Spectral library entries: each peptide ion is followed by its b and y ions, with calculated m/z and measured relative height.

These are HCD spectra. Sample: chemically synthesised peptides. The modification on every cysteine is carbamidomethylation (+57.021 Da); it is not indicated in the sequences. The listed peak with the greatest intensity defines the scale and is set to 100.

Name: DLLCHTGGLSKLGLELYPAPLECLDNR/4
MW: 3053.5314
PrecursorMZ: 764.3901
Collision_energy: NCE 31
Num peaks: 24
175.119 8 y1
229.118 12 b2
289.162 34 y2
342.202 3 b3
404.189 7 y3
508.745 94 y8^2
517.273 14 y4
544.264 5 y9^2
592.790 16 y10^2
639.292 4 b5
677.304 31 y5
740.340 6 b6
797.917 27 b15^2
806.346 52 y6
854.459 45 b16^2
919.430 26 y7
935.990 37 b17^2
936.980 8 y16^2
967.467 25 b9
1016.483 100 y8
1020.035 17 b19^2
1054.499 6 b10
1087.520 15 y9
1184.573 29 y10

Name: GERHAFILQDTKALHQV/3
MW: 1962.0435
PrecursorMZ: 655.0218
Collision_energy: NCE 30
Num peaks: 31
118.086 8 y1
187.071 6 b2
246.145 22 y2
276.138 9 b5^2
348.214 7 y6^2
349.672 68 b6^2
383.204 26 y3
398.737 21 y7^2
406.214 100 b7^2
456.251 4 y8^2
462.756 33 b8^2
480.231 6 b4
496.288 9 y4
520.280 9 y9^2
526.785 26 b9^2
551.268 15 b5
567.325 15 y5
584.299 14 b10^2
695.420 8 y6
698.337 48 b6
734.389 17 b13^2
790.931 14 b14^2
796.468 13 y7
811.421 52 b7
859.460 80 b15^2
911.495 33 y8
924.505 36 b8
1039.553 14 y9
1052.564 6 b9
1152.637 9 y10
1167.591 15 b10

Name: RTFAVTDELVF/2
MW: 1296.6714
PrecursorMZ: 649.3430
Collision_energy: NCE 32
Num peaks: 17
166.086 16 y1
265.155 12 y2
288.169 1 b5^2
338.692 1 b6^2
378.239 1 y3
396.206 1 b7^2
405.224 1 b3
460.727 5 b8^2
476.262 5 b4
517.269 1 b9^2
575.330 19 b5
676.378 9 b6
791.405 24 b7
893.461 1 y8
920.447 100 b8
1033.531 77 b9
1132.600 9 b10

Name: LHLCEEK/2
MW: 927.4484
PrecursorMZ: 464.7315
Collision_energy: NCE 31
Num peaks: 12
147.113 22 y1
251.150 57 b2
276.155 17 y2
364.234 13 b3
405.198 6 y3
408.189 100 y6^2
524.265 2 b4
565.229 20 y4
653.308 9 b5
678.313 73 y5
782.350 6 b6
815.372 12 y6

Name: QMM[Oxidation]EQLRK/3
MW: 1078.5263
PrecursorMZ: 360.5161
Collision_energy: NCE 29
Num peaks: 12
147.113 54 y1
208.653 13 y3^2
272.682 18 y4^2
303.214 48 y2
337.203 34 y5^2
410.721 37 y6^2
416.298 92 y3
467.218 4 b7^2
476.241 4 y7^2
544.357 100 y4
673.399 73 y5
820.435 5 y6